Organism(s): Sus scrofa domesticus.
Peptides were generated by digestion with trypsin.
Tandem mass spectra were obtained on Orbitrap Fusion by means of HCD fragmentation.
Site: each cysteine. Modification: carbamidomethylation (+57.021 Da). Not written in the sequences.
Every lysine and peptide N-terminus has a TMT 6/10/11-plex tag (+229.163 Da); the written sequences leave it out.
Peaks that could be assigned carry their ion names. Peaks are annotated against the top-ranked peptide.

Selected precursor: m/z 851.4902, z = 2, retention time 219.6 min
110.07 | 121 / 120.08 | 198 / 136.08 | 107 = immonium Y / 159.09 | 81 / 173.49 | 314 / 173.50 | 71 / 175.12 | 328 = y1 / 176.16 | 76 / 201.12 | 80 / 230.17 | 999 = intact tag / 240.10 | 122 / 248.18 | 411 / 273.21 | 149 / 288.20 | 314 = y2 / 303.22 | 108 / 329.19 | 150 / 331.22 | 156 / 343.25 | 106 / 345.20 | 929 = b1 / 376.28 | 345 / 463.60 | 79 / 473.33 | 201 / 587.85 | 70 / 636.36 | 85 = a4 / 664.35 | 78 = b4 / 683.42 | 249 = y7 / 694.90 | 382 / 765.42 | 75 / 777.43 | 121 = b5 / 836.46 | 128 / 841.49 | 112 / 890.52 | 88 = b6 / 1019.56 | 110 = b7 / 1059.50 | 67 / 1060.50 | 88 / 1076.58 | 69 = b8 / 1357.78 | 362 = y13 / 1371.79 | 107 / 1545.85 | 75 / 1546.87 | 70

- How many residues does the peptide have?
  A total of 14 residues.

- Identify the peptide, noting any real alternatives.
  1. DYGVLLEGPGLALR	0.99

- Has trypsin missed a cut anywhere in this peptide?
  Zero missed sites.

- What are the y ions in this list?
  y1, y2, y7 and y13.

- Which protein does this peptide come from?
  Thioredoxin-dependent peroxide reductase, mitochondrial (PRDX3, A0A8D1EPU4), residues 177 to 190; number of other genes with the same peptide: 1.

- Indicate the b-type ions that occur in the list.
  b1, b4, b5, b6, b7 and b8.